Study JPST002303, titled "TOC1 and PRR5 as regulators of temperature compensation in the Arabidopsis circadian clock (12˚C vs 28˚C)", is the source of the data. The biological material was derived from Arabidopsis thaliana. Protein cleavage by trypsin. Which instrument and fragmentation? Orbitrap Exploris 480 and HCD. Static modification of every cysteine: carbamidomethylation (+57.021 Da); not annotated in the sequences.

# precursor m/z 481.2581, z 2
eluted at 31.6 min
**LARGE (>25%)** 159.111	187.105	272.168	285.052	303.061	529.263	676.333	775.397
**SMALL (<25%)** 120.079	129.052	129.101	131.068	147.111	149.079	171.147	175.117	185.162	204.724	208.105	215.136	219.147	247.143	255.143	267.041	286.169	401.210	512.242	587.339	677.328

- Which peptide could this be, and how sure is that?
  1. SVVFQEPR, probability 0.99

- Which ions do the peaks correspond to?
  120.079 -> immonium F, 159.111 -> a2, 175.117 -> y1, 187.105 -> b2, 219.147 -> internal-VF-CO, 247.143 -> internal-VF, 255.143 -> y2-NH3, 272.168 -> y2, 286.169 -> b3, 401.210 -> y3, 512.242 -> y4-NH3, 529.263 -> y4, 676.333 -> y5, 775.397 -> y6

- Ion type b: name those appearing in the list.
  b2 and b3.

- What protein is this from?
  Phosphoenolpyruvate carboxylase 3 (PPC3, Q84VW9), residues 727 to 734 (not unique: other genes encoding it, 3).

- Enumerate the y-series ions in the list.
  y1, y2, y3, y4, y5 and y6.

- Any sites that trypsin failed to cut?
  Missed sites: 0.